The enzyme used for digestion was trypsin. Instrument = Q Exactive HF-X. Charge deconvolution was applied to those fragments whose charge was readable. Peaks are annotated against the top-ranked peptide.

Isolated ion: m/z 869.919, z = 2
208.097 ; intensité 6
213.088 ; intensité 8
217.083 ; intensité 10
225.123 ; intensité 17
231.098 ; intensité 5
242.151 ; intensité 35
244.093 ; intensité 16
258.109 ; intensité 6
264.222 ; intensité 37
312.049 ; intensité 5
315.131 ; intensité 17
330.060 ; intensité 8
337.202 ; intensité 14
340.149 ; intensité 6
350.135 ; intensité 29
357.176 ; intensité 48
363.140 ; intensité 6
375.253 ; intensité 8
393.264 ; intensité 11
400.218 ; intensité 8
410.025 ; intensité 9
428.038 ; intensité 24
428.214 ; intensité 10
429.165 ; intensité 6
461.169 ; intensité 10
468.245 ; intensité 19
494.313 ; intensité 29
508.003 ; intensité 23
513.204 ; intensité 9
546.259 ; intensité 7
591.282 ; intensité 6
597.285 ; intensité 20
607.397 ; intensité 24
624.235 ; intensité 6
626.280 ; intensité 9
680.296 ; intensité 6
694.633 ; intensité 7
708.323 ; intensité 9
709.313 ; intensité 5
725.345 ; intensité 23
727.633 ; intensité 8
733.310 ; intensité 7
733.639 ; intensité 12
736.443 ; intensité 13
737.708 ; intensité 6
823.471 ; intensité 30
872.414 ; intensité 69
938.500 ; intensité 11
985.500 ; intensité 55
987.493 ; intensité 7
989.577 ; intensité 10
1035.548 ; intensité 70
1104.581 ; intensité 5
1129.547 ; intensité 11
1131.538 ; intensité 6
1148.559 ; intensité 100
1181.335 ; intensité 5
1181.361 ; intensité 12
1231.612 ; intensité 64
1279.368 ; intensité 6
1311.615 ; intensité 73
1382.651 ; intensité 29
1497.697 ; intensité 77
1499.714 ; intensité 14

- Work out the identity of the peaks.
  337.202 -> y3 | 468.245 -> y4 | 597.285 -> y5 | 725.345 -> y6 | 872.414 -> y7 | 985.500 -> y8 | 1148.559 -> y9 | 1311.615 -> y10 | 1382.651 -> y11 | 1497.697 -> y12 | 242.151 -> b2 | 357.176 -> b3 | 428.214 -> b4 | 591.282 -> b5 | 708.323 -> y6-NH3 | 1131.538 -> y9-NH3 | 225.123 -> b2-NH3 | 340.149 -> b3-NH3 | 400.218 -> a4 | 244.093 -> int(QD) | 258.109 -> int(QE) | 315.131 -> int(QDA) | 350.135 -> int(DAY)

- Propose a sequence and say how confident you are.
  LQDAYYIFQEMADK(+4.03)
Assignment confidence: 0.99
Lower-ranked matches: nothing close

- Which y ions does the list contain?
  y3, y4, y5, y6, y7, y8, y9, y10, y11 and y12.

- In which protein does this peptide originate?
  Coatomer subunit epsilon (COPE, O14579), residues 198 to 211.

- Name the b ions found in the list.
  b2, b3, b4 and b5.